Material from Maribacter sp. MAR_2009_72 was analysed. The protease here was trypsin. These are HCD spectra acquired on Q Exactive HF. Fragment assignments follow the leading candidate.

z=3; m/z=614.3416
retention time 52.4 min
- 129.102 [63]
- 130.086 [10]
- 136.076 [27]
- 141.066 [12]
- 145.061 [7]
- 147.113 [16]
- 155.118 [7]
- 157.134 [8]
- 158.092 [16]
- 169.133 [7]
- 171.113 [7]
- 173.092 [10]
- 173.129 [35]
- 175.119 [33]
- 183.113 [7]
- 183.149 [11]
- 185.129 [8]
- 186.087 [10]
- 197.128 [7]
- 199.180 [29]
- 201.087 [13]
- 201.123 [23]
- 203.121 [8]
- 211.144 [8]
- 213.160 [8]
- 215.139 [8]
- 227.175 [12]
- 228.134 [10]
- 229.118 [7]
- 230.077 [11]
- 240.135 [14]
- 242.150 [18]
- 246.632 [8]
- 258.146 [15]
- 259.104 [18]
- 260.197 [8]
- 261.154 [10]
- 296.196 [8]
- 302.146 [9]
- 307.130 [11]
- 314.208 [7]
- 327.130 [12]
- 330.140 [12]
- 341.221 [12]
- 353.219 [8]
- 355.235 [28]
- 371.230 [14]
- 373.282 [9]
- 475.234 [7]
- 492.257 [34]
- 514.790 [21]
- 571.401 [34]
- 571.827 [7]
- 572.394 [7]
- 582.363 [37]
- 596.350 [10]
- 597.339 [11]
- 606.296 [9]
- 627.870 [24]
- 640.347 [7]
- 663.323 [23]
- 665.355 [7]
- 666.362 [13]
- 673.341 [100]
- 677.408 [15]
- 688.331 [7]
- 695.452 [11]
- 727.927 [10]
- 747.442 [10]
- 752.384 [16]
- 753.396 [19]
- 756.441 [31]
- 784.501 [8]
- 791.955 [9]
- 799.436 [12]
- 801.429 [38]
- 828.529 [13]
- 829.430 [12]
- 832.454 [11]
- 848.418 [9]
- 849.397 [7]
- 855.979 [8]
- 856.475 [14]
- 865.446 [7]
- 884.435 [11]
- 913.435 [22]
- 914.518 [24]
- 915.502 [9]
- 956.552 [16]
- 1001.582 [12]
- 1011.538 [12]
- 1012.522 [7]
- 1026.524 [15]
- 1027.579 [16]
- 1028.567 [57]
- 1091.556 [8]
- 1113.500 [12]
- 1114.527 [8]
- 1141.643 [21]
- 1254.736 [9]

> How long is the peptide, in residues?
The peptide is 17 residues long.

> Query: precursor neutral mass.
1840.003 Da, which is the difference m/z − 1.00728 multiplied by 3.

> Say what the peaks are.
145.061 [b2], 158.092 [y1-NH3], 175.119 [y1], 240.135 [internal GTV-H2O], 258.146 [internal GTV], 259.104 [b3], 296.196 [internal TVL-H2O], 302.146 [a4], 314.208 [internal TVL], 330.140 [b4], 341.221 [internal LIN], 371.230 [internal GTVL], 514.790 [y8²⁺], 627.870 [y10²⁺], 673.341 [y5], 677.408 [y11²⁺], 727.927 [y12²⁺], 747.442 [y13-H2O²⁺], 756.441 [y13²⁺], 791.955 [y14²⁺], 801.429 [y6], 914.518 [y7], 1011.538 [y8-NH3], 1028.567 [y8], 1141.643 [y9], 1254.736 [y10]

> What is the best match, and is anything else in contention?
GSNAGTVLINLKPWSQR (0.99)

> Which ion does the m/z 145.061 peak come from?
Ion b2 is the peak at m/z 145.061: the first 2 residues (GS), charge 1+.

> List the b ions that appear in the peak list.
b2, b3 and b4.